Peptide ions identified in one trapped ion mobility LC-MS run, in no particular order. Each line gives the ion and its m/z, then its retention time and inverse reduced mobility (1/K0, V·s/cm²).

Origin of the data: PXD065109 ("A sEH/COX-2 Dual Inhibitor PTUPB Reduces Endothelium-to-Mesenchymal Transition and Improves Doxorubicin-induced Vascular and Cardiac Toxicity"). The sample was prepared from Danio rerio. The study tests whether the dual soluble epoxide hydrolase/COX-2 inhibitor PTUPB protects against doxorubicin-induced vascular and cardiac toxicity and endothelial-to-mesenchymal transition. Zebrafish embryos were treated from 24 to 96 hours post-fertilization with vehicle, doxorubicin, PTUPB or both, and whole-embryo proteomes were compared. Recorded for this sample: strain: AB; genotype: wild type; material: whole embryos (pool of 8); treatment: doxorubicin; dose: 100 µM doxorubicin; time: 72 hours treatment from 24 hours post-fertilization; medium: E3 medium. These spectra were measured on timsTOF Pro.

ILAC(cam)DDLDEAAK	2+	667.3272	58.7	0.939
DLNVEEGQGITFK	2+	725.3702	61.0	0.983
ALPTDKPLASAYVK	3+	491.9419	67.8	0.770
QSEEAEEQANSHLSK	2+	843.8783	20.6	1.055
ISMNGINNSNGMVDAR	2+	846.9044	58.8	1.021
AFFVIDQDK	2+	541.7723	67.3	0.851
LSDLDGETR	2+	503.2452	23.0	0.839
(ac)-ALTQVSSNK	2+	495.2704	36.0	0.792
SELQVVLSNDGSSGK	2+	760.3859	61.4	0.984
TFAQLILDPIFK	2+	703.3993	69.4	0.959
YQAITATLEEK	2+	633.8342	61.8	0.918